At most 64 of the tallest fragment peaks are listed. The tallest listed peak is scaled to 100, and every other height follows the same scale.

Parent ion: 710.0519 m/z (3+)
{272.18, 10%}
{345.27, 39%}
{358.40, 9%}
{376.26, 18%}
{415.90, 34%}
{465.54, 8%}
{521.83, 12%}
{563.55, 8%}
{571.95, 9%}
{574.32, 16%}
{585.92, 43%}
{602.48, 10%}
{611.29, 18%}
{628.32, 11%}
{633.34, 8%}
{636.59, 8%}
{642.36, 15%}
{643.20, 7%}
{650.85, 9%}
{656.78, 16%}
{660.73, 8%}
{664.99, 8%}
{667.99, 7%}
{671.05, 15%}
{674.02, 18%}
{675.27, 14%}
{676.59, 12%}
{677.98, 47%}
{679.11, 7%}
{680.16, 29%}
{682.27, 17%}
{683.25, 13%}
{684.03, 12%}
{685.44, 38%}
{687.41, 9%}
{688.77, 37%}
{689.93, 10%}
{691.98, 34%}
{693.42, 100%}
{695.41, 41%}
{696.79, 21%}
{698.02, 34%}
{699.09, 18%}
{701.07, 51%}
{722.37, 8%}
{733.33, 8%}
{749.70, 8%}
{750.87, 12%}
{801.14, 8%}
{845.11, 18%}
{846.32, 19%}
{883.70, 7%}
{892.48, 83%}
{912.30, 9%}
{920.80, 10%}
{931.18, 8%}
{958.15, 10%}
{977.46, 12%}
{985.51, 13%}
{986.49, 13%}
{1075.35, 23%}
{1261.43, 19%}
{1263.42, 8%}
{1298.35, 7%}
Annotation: 345.27 [y3]; 628.32 [y6]; 685.44 [y7]; 358.40 [b4(2+)]; 415.90 [b5(2+)]; 465.54 [b6(2+)]; 521.83 [b7(2+)]; 585.92 [b8(2+)]; 642.36 [b9(2+)]; 722.37 [b10(2+)]; 750.87 [b11(2+)]; 892.48 [b14(2+)]; 977.46 [b16(2+)]; 611.29 [y6-NH3]; 883.70 [b14-H2O(2+)]
Peptide call: (+229.16)-LTRDDVIQIC(+57.02)GPADGIR, 99%
Modified residues: a TMT 6/10/11-plex tag on the N-terminus and carbamidomethylation on C10
Elemental formula: C87[13C]4H155N26[15N]O29S
Share of listed intensity explained: 29%
From protein: Alpha-globin transcription factor CP2 (TFCP2, Q12800)
Residues: 360-376
Precursor neutral mass: 2127.134 Da

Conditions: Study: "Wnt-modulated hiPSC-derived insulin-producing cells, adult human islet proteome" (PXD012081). Taxon: Homo sapiens. Conditions of this sample: run type: fraction series; material: hiPSC-derived pancreatic endocrine cells and adult pancreatic islets (mixed in TMT pool); extract: basic pH reversed-phase peptide fraction. The peptides come from proteins digested with trypsin. Mass spectrometer Orbitrap Fusion, fragmentation CID. Expect fragment mass errors of up to 0.5 m/z.